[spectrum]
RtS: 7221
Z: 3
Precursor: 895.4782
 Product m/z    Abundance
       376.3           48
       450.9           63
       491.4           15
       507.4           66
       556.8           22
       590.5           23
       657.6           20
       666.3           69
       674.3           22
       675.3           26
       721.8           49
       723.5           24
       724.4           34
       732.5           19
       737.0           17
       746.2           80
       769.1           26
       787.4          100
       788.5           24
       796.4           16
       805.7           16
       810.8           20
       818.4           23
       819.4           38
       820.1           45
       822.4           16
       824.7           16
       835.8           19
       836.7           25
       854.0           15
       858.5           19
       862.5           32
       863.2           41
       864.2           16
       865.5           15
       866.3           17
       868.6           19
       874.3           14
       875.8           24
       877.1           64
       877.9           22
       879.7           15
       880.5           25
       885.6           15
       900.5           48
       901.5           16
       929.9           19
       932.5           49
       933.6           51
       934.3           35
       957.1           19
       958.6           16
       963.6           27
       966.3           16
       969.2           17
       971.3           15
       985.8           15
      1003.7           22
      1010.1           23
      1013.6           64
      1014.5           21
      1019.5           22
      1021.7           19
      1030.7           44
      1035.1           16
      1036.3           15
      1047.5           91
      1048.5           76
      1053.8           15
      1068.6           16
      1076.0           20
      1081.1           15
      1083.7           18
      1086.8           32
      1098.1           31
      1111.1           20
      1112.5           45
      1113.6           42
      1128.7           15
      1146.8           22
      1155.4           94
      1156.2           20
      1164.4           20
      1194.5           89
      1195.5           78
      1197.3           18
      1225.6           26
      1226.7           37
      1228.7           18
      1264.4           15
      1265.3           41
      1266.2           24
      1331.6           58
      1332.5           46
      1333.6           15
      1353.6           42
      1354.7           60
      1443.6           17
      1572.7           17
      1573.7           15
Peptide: [TMT6plex]-SNNEIILVLQHFDNC[Nethylmaleimide]VDK[TMT6plex], probability 99%
Mods: a TMT 6/10/11-plex tag on the N-terminus, N-ethylmaleimide on C15 and a TMT 6/10/11-plex tag on K18
Formula: C113[13C]8H192N28[15N]2O36S
Precursor error: +3.1 ppm
Intensity explained: 45%
Backbone bonds with an ion: 13 of 17
Source protein: Spermatogenesis-associated serine-rich protein 2 (Spats2, Q8K1N4)
Location: 47-64
Neutral mass: 2683.413 Da
Order not shown by the fragments: S1-E4, L9-Q10
Interpreted peaks: 376.3 [y(1)], 491.4 [y(2)], 590.5 [y(3)], 666.3 [y(8)^2], 674.3 [b(4)], 737.0 [b(11)-18^2], 746.2 [b(11)^2], 787.4 [b(5)], 788.5 [b(5) iso1], 818.4 [y(4)], 819.4 [b(12)^2], 836.7 [y(11)^2], 877.1 [b(13)^2], 900.5 [b(6)], 901.5 [b(6) iso1], 932.5 [y(5)], 1013.6 [b(7)], 1014.5 [b(7) iso1], 1047.5 [y(6)], 1048.5 [y(6) iso1], 1112.5 [b(8)], 1155.4 [b(17)^2], 1194.5 [y(7)], 1195.5 [y(7) iso1], 1331.6 [y(8)], 1332.5 [y(8) iso1], 1353.6 [b(10)], 1572.7 [y(10)], 1573.7 [y(10) iso1]

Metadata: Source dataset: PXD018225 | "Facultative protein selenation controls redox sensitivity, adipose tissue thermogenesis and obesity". The specimen is from Mus musculus. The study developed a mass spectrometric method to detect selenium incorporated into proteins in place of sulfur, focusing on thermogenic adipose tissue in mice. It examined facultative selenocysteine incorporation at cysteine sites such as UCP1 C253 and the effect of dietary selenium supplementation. The digest was prepared with trypsin. The instrument in this experiment was LTQ Orbitrap Velos; ions were fragmented by CID. Expect fragment mass errors of up to 0.5 m/z.